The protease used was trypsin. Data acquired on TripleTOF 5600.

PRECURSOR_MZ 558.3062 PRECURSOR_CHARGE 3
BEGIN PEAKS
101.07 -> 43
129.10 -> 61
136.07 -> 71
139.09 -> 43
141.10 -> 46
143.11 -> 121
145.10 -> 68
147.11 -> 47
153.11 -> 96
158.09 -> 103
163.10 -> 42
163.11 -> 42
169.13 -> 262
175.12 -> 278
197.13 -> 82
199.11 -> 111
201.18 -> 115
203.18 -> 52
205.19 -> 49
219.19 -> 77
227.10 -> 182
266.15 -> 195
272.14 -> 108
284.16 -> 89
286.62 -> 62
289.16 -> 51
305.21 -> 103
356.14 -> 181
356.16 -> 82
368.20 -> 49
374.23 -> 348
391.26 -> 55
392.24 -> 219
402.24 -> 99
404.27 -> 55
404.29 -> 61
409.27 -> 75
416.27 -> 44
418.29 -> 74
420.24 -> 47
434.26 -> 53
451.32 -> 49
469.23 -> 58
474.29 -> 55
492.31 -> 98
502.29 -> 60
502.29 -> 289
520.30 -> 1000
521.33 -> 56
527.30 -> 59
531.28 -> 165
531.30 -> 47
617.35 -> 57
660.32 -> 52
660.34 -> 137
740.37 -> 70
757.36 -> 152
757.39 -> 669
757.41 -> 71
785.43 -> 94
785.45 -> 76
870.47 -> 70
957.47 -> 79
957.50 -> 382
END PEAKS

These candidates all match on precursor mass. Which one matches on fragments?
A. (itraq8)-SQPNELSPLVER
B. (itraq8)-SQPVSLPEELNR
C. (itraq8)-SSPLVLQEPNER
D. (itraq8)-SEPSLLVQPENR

(itraq8)-SQPVSLPEELNR, option B. In terms of matched b and y ions, the counts are 4 for A, 12 for B, 2 for C and 3 for D.

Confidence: 99%
Peak labels:
  158.09 y1-NH3+
  169.13 internal-PV-CO
  175.12 y1+
  197.13 internal-PV
  199.11 internal-PE-CO
  227.10 internal-PE
  266.15 y4++
  272.14 y2-NH3+
  284.16 internal-PVS
  289.16 y2+
  356.14 internal-PEE
  392.24 b1+
  402.24 y3+
  492.31 a2+
  502.29 b2-H2O+
  520.30 b2+
  531.28 y4+
  617.35 b3+
  660.34 y5+
  740.37 y6-NH3+
  757.39 y6+
  785.45 b5-H2O+
  870.47 y7+
  957.50 y8+